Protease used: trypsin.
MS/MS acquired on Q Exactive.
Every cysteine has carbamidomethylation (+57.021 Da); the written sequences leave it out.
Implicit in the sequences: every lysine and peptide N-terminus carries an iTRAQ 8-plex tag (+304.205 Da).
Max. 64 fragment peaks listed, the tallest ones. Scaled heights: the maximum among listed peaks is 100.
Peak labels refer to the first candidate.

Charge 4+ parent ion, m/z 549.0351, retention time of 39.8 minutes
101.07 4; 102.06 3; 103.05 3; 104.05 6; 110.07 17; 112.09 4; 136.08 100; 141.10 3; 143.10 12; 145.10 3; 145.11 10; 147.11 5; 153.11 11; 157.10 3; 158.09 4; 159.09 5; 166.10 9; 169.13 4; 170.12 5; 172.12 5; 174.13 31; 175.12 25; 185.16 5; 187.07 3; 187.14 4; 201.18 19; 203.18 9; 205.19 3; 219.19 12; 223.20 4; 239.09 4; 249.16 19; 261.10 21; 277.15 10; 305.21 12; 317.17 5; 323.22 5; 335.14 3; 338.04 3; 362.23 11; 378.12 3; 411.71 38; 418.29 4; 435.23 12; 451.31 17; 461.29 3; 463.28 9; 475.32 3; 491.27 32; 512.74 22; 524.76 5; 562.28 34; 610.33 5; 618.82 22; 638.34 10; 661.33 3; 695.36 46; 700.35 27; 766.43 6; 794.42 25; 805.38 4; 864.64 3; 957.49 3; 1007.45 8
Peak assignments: {"175.12": "y1", "435.23": "y3", "411.71": "y7^2", "512.74": "y9^2", "562.28": "y10^2", "618.82": "y11^2", "700.35": "y12^2", "362.23": "b1", "491.27": "b2", "638.34": "b3", "695.36": "b4", "794.42": "b5", "957.49": "b6", "158.09": "y1-17", "661.33": "y5-17", "805.38": "y7-17", "1007.45": "y9-17", "463.28": "a2", "766.43": "a5", "157.10": "int. GV", "249.16": "int. YL-28", "277.15": "int. YL", "102.06": "imm(E)", "112.09": "imm(R-17)", "136.08": "imm(Y)"}
Peptide: GEFGVYLVSDGSSRPYR
Estimated confidence: 0.99
Competing matches: none
Molecular formula: C91[13C]7H149N26[15N]O30
Theoretical neutral mass: 2192.1169 Da
Intensity explained: 63%
Order not fixed by the main ion series: S9-D10, G11-R14, P15-Y16